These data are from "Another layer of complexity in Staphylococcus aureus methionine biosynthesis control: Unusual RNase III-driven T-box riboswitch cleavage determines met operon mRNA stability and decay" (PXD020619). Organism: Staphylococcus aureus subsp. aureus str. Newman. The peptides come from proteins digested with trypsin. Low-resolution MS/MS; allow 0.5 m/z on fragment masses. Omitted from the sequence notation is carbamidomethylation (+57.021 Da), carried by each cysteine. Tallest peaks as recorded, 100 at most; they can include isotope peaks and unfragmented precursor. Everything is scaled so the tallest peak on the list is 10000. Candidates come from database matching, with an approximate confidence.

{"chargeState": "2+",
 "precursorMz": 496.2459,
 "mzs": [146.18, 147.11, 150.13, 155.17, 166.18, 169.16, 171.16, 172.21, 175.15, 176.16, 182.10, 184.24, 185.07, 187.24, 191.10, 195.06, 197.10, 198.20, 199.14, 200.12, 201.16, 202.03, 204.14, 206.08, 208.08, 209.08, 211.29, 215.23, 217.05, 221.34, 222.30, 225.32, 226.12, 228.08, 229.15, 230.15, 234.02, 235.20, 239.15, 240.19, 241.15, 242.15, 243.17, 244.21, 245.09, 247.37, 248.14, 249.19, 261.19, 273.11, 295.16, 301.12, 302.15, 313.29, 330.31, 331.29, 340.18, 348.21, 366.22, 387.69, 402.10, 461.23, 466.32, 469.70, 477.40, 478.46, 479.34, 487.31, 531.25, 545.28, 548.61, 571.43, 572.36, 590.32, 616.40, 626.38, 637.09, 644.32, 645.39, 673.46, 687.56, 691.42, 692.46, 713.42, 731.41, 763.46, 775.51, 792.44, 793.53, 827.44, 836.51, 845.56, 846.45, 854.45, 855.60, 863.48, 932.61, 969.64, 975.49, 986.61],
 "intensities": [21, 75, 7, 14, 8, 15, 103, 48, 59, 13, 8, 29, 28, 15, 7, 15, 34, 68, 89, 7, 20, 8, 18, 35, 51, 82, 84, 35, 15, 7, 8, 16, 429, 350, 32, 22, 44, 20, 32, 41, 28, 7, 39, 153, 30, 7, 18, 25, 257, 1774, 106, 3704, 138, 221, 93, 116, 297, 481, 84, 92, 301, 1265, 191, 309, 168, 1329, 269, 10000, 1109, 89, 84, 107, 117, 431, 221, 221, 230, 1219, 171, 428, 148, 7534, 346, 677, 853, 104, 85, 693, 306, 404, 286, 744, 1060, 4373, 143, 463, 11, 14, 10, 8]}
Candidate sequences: {"HYTELSNK": "very strong, 99%"}
Molecular formula: C43H66N12O15; Calculated mass: 990.4771 Da; Error: +0.2 ppm; Explained intensity: 80%; Bonds covered: 7 of 7; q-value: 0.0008; Protein match: Probable glycine dehydrogenase (decarboxylating) subunit 2 (gcvPB, A6QH79); Location: 59-66; Precursor neutral mass: 990.477 Da; Residues the ladder does not order: none
Peaks accounted for: 261.19: y2, 348.21: y3, 461.23: y4, 590.32: y5, 691.42: y6, 854.45: y7, 301.12: b2, 402.10: b3, 531.25: b4, 644.32: b5, 731.41: b6, 845.56: b7, 673.46: y6-H2O, 836.51: y7-H2O, 626.38: b5-H2O, 713.42: b6-H2O, 827.44: b7-H2O, 273.11: a2, 616.40: a5, 487.31: precursor-H2O^2+, 645.39: b5 isotope, 692.46: y6 isotope, 855.60: y7 isotope